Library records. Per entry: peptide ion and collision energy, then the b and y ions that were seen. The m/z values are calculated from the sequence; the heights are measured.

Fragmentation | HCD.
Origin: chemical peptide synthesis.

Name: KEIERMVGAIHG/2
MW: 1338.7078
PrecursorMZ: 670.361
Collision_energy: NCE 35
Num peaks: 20
213.098 999 y2
258.145 30 b2
326.182 60 y3
397.219 20 y4
454.241 40 y5
472.255 20 b8 2+
507.774 100 b9 2+
541.792 20 y10 2+
564.316 30 b10 2+
632.845 100 b11 2+
656.373 40 b5
787.413 20 b6
840.451 20 y8
886.482 50 b7
943.503 50 b8
969.493 30 y9
1014.540 390 b9
1082.578 90 y10
1127.624 370 b10
1211.620 40 y11

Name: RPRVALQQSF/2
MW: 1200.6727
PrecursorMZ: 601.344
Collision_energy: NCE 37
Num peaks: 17
166.086 987 y1
253.118 650 y2
254.161 193 b2
290.688 144 b5 2+
347.230 229 b6 2+
381.177 84 y3
410.262 72 b3
411.259 999 b7 2+
475.288 831 b8 2+
509.331 48 b4
518.804 566 b9 2+
580.368 60 b5
693.452 253 b6
821.510 301 b7
948.526 132 y8
949.569 132 b8
1045.579 674 y9

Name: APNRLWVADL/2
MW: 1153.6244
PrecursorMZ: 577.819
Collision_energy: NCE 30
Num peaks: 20
132.102 460 y1
169.097 70 b2
247.129 999 y2
318.166 190 y3
369.706 350 b6 2+
417.234 70 y4
419.240 500 b7 2+
439.241 120 b4
454.759 120 b8 2+
512.272 290 b9 2+
542.301 120 y9 2+
552.325 240 b5
603.314 30 y5
738.405 769 b6
837.473 849 b7
872.499 20 y7
908.510 749 b8
986.542 90 y8
1023.537 410 b9
1083.595 20 y9

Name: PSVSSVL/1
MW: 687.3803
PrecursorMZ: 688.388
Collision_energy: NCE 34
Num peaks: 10
132.102 34 y1
185.092 545 b2
231.170 125 y2
284.160 818 b3
318.202 45 y3
371.193 999 b4
405.234 91 y4
458.225 636 b5
504.303 79 y5
557.293 443 b6

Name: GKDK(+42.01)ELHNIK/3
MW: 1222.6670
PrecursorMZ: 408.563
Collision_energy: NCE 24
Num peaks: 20
147.113 170 y1
186.124 140 b2
256.153 160 y4 2+
260.197 20 y2
300.653 20 b5 2+
301.151 30 b3
312.695 260 y5 2+
374.240 140 y3
377.216 20 y6 2+
425.725 140 b7 2+
462.269 210 y7 2+
471.256 30 b4
482.746 460 b8 2+
511.299 320 y4
519.783 999 y8 2+
539.288 120 b9 2+
600.299 180 b5
624.383 130 y5
713.383 40 b6
753.425 130 y6

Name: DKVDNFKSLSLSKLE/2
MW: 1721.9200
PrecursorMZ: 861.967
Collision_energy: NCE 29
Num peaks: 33
148.060 50 y1
244.129 300 b2
261.145 160 y2
343.198 260 b3
389.239 270 y3
458.225 210 b4
476.271 250 y4
567.793 20 b10 2+
572.267 60 b5
589.356 70 y5
624.335 40 b11 2+
633.359 20 y11 2+
667.851 80 b12 2+
676.388 170 y6
690.872 60 y12 2+
719.336 120 b6
731.899 809 b13 2+
740.406 170 y13 2+
788.441 999 b14 2+
789.472 60 y7
804.454 180 y14 2+
847.431 130 b7
876.504 160 y8
934.463 30 b8
1004.599 150 y9
1047.547 80 b9
1134.579 80 b10
1151.667 60 y10
1247.663 160 b11
1265.710 90 y11
1334.695 100 b12
1380.737 80 y12
1479.805 20 y13

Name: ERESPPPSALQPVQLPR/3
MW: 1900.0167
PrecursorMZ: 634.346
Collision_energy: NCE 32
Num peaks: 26
175.119 10 y1
272.172 60 y2
286.151 40 b2
300.143 80 b5 2+
348.669 130 b6 2+
355.221 110 y6 2+
385.256 40 y3
397.196 30 b7 2+
440.712 40 b8 2+
476.230 120 b9 2+
502.226 80 b4
513.314 90 y4
532.772 40 b10 2+
596.801 20 b11 2+
599.278 20 b5
612.383 60 y5
696.331 20 b6
709.436 999 y6
837.494 150 y7
880.416 60 b8
950.578 30 y8
951.453 260 b9
1064.537 90 b10
1108.647 10 y10
1192.596 50 b11
1205.700 10 y11

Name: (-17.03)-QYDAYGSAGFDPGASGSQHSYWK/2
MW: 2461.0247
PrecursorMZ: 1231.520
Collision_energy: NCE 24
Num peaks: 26
147.113 30 y1
333.192 50 y2
390.130 50 b3
461.167 230 b4
496.255 40 y3
583.287 50 y4
624.230 210 b5
652.805 40 y12 2+
681.251 180 b6
720.346 30 y5
768.284 100 b7
839.321 30 b8
847.882 40 y16 2+
891.398 40 y17 2+
896.342 110 b9
919.908 150 y18 2+
992.458 60 y8
1001.440 80 y19 2+
1036.958 150 y20 2+
1043.411 50 b10
1079.490 60 y9
1158.438 70 b11
1207.549 30 y11
1304.602 999 y12
1419.629 120 y13
1623.719 110 y15

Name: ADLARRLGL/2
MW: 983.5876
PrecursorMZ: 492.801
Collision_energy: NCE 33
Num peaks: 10
132.102 32 y1
187.071 53 b2
189.123 42 y2
300.155 32 b3
342.201 53 b6 2+
343.227 266 y6 2+
399.769 999 y7 2+
427.254 21 b8 2+
457.283 32 y8 2+
458.309 32 y4

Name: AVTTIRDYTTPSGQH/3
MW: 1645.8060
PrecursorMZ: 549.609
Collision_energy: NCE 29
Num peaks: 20
156.077 410 y1
171.113 350 b2
263.124 350 y5 2+
272.160 50 b3
284.135 20 y2
313.648 40 y6 2+
341.157 80 y3
428.189 120 y4
525.242 629 y5
581.268 30 y10 2+
626.289 90 y6
637.810 70 y11 2+
688.334 170 y12 2+
727.337 30 y7
738.857 999 y13 2+
757.420 30 b7
788.392 20 y14 2+
920.484 30 b8
1021.531 40 b9
1122.579 40 b10

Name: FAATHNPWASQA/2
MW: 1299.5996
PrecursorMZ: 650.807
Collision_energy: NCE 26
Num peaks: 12
218.114 330 y2
219.113 130 b2
305.146 519 y3
463.219 170 b8 2+
498.738 410 b9 2+
542.254 230 b10 2+
606.283 200 b11 2+
642.299 859 b6
659.315 170 y6
925.432 569 b8
996.469 999 b9
1083.501 420 b10

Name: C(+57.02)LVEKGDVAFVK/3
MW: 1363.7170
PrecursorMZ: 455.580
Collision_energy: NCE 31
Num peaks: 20
147.113 999 y1
197.128 40 y3 2+
246.181 250 y2
274.122 250 b2
373.190 100 b3
393.250 160 y3
432.253 490 y8 2+
451.226 30 b8 2+
464.287 270 y4
496.774 260 y9 2+
546.308 599 y10 2+
563.355 150 y5
602.850 210 y11 2+
678.382 60 y6
735.404 420 y7
802.376 70 b7
863.499 240 y8
901.445 20 b8
972.482 60 b9
992.541 80 y9

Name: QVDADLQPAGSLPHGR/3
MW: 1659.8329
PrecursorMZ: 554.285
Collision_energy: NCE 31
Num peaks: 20
175.119 20 y1
228.134 60 b2
232.140 50 y2
233.630 90 y4 2+
343.161 20 b3
362.198 40 y7 2+
397.717 30 y8 2+
414.198 20 b4
446.243 829 y9 2+
466.252 559 y4
529.225 200 b5
579.336 90 y5
642.309 130 b6
666.368 80 y6
717.360 40 y14 2+
723.390 480 y7
770.368 110 b7
794.427 220 y8
891.480 999 y9
1019.538 20 y10